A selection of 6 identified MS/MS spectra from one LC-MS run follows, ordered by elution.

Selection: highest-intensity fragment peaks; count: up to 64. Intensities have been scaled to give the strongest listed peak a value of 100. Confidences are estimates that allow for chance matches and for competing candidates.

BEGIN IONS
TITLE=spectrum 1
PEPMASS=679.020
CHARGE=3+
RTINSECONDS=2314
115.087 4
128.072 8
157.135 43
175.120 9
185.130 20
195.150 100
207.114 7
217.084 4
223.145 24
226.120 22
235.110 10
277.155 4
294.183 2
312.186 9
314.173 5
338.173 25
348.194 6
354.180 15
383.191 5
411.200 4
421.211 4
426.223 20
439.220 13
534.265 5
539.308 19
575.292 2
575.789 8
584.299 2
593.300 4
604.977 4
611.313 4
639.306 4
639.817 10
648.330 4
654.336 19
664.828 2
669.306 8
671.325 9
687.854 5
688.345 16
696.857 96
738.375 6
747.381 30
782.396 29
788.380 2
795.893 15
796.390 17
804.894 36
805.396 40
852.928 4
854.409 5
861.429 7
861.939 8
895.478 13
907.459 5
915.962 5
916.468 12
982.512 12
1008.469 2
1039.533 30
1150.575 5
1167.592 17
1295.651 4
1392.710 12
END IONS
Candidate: ALKIDTPQQGSIQDINHR with an M+1 precursor (confidence 90%)
Formula: C86H144N28O29; Explained intensity: 67%; Organism: Homo sapiens
What each peak is: 157.135: a2, 175.120: y1, 185.130: b2, 217.084: internal DT, 226.120: internal PQ, 354.180: internal PQQ, 383.191: y6-NH3^2, 411.200: internal PQQG, 426.223: y3, 539.308: y4, 575.292: y10-H2O^2, 575.789: y10-NH3^2, 584.299: y10^2, 639.817: y11-NH3^2, 648.330: y11^2, 654.336: y5, 687.854: y12-H2O^2, 688.345: y12-NH3^2, 696.857: y12^2, 738.375: y13-H2O^2, 747.381: y13^2, 782.396: y6, 795.893: y14-H2O^2, 796.390: y14-H2O^2+i, 804.894: y14^2, 805.396: y14^2+i, 852.928: y15-NH3^2, 861.429: y15^2, 895.478: y7, 982.512: y8, 1039.533: y9, 1150.575: y10-NH3, 1167.592: y10, 1295.651: y11, 1392.710: y12

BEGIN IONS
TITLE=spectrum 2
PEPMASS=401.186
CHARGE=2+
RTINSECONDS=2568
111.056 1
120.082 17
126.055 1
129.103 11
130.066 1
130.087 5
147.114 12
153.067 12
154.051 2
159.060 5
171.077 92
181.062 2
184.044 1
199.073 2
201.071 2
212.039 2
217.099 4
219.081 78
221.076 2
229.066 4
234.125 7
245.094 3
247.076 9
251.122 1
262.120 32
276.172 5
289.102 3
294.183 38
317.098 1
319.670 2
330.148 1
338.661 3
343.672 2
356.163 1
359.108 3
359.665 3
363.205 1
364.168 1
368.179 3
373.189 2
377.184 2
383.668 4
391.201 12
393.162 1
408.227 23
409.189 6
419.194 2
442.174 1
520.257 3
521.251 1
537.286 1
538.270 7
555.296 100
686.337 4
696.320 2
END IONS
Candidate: DMFNFK (confidence 99%)
Formula: C37H52N8O10S; Explained intensity: 68%; Organism: Homo sapiens
What each peak is: 120.082: F immonium, 129.103: y1-H2O, 130.087: y1-NH3, 147.114: y1, 219.081: a2, 229.066: b2-H2O, 234.125: internal FN-CO, 247.076: b2, 262.120: internal FN, 276.172: y2-H2O, 294.183: y2, 343.672: y5^2, 391.201: y3-NH3, 393.162: internal MFN, 408.227: y3, 409.189: internal FNF, 537.286: y4-H2O, 538.270: y4-NH3, 555.296: y4, 686.337: y5

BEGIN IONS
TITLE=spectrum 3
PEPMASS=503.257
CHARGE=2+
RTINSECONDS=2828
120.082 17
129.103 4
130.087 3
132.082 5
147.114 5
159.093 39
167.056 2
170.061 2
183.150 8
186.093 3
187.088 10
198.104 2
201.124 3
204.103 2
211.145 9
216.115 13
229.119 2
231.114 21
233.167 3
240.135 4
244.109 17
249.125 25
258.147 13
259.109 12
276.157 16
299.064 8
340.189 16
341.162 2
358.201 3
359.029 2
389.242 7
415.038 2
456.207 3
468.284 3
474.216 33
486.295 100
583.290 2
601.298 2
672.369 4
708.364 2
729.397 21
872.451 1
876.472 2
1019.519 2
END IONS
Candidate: EFGWPLEK (confidence 99%)
Formula: C49H68N10O13; Explained intensity: 74%; Organism: Homo sapiens
What each peak is: 120.082: F immonium, 129.103: y1-H2O, 130.087: y1-NH3, 147.114: y1, 159.093: W immonium, 183.150: internal PL-CO, 211.145: internal PL, 216.115: internal GW-CO, 244.109: internal GW, 249.125: a2, 258.147: y2-H2O, 259.109: b2-H2O, 276.157: y2, 340.189: internal PLE, 341.162: internal GWP, 389.242: y3, 468.284: y4-H2O, 486.295: y4, 672.369: y5, 729.397: y6, 876.472: y7

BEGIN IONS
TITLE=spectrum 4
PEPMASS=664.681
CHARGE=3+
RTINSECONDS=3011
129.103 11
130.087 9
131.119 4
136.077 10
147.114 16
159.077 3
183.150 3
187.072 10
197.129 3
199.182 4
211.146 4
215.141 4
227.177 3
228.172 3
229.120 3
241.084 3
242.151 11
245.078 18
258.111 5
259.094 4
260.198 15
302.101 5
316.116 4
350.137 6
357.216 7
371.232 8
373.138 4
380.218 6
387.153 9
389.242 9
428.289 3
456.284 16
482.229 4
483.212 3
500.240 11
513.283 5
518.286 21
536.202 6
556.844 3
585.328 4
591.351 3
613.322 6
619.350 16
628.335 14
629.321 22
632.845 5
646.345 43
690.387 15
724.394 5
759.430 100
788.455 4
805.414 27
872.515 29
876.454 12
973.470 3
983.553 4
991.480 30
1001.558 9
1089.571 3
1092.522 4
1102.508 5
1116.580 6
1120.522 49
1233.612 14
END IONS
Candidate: KVEVYADADEILQEEIK (confidence 99%)
Formula: C88H142N20O32; Explained intensity: 91%; Organism: Homo sapiens
What each peak is: 129.103: y1-H2O, 130.087: y1-NH3, 136.077: Y immonium, 147.114: y1, 159.077: internal AD-CO, 187.072: internal AD, 199.182: internal IL-CO, 211.146: b2-NH3, 227.177: internal IL, 228.172: b2, 229.120: internal VE, 241.084: internal EE-H2O, 242.151: internal LQ, 245.078: internal DE, 258.111: internal QE, 259.094: internal EE, 260.198: y2, 302.101: internal DAD, 316.116: internal ADE, 350.137: internal YAD, 357.216: b3, 371.232: y3-H2O, 373.138: internal ADAD, 380.218: y6^2, 387.153: internal QEE, 389.242: y3, 428.289: a4, 456.284: b4, 500.240: internal LQEE, 518.286: y4, 591.351: a5, 619.350: b5, 628.335: y5-H2O, 629.321: y5-NH3, 646.345: y5, 690.387: b6, 759.430: y6, 805.414: b7, 872.515: y7, 876.454: b8, 973.470: b9-H2O, 983.553: y8-H2O, 991.480: b9, 1001.558: y8, 1092.522: a10, 1102.508: b10-H2O, 1116.580: y9, 1120.522: b10, 1233.612: b11

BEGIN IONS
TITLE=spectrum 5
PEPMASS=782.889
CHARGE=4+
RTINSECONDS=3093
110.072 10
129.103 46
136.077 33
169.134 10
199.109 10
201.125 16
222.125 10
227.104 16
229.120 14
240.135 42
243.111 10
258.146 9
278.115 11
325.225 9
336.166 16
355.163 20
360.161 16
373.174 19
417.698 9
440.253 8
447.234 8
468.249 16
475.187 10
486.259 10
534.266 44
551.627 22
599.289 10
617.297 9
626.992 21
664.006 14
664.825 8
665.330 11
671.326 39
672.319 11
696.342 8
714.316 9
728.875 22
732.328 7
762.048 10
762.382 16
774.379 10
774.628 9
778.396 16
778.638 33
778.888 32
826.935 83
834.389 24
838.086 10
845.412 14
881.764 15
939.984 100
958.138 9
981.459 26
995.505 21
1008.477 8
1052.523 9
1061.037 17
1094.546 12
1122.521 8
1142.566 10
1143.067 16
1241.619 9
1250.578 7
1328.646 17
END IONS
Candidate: EKDIMDLYNQPEPVKSFLFYHSQSGR (confidence 99%)
Formula: C141H210N36O43S; Explained intensity: 87%; Organism: Homo sapiens
What each peak is: 110.072: H immonium, 136.077: Y immonium, 199.109: internal PE-CO, 201.125: internal DI-CO, 227.104: internal PE, 229.120: internal DI, 240.135: b2-H2O, 243.111: internal NQ, 258.146: b2, 278.115: internal YN, 325.225: internal PVK, 336.166: y6^2, 355.163: b3-H2O, 360.161: internal DIM, 373.174: b3, 417.698: y7^2, 447.234: y4, 468.249: b4-H2O, 475.187: internal DIMD, 486.259: b4, 534.266: y5, 551.627: y14^3, 599.289: b5-H2O, 617.297: b5, 626.992: y16^3, 664.825: y11^2, 665.330: y11^2+i, 671.326: y6, 714.316: b6-H2O, 728.875: y12^2, 732.328: b6, 762.048: y19^3, 762.382: y19^3+i, 778.638: precursor-NH3^4, 778.888: precursor-NH3^4+i, 826.935: y14^2, 834.389: y7, 838.086: y21^3, 845.412: b7, 881.764: y22^3, 939.984: y16^2, 981.459: y8, 995.505: y17-NH3^2, 1008.477: b8, 1052.523: y18-NH3^2, 1061.037: y18^2, 1094.546: y9, 1122.521: b9, 1142.566: y19^2, 1143.067: y19^2+i, 1241.619: y10, 1250.578: b10, 1328.646: y11

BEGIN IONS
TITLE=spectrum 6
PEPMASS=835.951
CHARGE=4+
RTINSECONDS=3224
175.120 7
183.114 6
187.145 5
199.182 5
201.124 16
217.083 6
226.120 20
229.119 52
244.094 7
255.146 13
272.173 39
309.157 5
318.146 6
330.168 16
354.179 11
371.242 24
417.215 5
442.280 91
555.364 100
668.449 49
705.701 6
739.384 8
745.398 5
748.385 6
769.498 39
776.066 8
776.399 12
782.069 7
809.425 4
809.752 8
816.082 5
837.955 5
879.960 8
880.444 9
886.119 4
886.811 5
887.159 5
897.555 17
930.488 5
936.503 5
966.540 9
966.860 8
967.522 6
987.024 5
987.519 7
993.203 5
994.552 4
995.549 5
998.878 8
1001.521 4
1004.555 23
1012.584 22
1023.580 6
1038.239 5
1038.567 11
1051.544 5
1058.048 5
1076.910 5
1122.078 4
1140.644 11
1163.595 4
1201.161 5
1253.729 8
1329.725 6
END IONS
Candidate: IDTPQQGSIQDINHRVWVLQDQTLIAVPR (confidence 99%)
Formula: C147H238N44O45; Explained intensity: 72%; Organism: Homo sapiens
What each peak is: 175.120: y1, 201.124: a2, 217.083: internal DT, 226.120: internal PQ, 229.119: b2, 244.094: internal QD, 255.146: y2-NH3, 272.173: y2, 330.168: b3, 354.179: internal PQQ, 371.242: y3, 442.280: y4, 555.364: y5, 668.449: y6, 769.498: y7, 897.555: y8, 995.549: y9-NH3, 1004.555: y26^3, 1012.584: y9, 1038.239: y27^3, 1038.567: y27^3+i, 1140.644: y10, 1201.161: y20^2, 1253.729: y11, 1329.725: y23^2

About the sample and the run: The sample is from Homo sapiens. Enzymatic digestion was performed using trypsin. Peptide fragmentation: HCD.